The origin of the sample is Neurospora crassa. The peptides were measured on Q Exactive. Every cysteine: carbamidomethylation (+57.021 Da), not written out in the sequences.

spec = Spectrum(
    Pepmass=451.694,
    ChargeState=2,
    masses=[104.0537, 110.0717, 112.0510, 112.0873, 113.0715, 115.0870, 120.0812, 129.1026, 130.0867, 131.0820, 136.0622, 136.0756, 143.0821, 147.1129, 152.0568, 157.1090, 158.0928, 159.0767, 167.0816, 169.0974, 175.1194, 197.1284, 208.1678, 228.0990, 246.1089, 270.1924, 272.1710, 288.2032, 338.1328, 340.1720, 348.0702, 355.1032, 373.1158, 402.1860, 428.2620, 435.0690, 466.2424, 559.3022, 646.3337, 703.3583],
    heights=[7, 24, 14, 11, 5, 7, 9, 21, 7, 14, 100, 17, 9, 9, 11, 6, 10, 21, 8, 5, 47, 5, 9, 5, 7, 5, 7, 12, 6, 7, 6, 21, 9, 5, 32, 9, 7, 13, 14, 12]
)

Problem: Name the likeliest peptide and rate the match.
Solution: TGSMGT[Phospho]LR
Probability correct: 0.98

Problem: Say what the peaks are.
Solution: 175.12 [y1] | 428.26 [y4-H3PO4] | 159.08 [b2] | 131.08 [a2] | 646.33 [y6-H3PO4] | 559.30 [y5-H3PO4] | 288.20 [y2] | 703.36 [y7-H3PO4] | 112.09 [imm. R-NH3] | 158.09 [y1-NH3] | 104.05 [imm. M] | 246.11 [b3] | 157.11 [y1-H2O] | 270.19 [y2-H2O] | 228.10 [b3-H2O]